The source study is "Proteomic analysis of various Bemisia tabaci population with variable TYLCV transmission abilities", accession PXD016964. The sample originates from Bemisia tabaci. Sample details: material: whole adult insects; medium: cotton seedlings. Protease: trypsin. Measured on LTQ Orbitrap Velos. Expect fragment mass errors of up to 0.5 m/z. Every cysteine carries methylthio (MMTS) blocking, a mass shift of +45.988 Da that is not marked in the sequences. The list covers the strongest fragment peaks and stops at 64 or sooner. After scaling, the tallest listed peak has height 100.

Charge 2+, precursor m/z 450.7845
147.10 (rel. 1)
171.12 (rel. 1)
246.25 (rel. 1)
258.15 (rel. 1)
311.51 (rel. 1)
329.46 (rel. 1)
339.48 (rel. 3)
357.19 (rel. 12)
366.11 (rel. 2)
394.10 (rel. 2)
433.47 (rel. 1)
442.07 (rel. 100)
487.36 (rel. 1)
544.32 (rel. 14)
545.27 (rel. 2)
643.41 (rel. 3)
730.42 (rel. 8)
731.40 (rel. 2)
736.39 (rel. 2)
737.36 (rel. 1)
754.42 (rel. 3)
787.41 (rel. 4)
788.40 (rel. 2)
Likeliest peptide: LGSVGQLVK, probable
Modifications: none
Formula: C40H73N11O12
Bond coverage: 5 of 8
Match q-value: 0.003
Interpreted peaks: 147.10: y1; 544.32: y5; 643.41: y6; 730.42: y7; 787.41: y8; 171.12: b2; 258.15: b3; 357.19: b4; 754.42: b8; 736.39: b8-H2O; 442.07: precursor-H2O++; 545.27: y5 M+1; 731.40: y7 M+1; 788.40: y8 M+1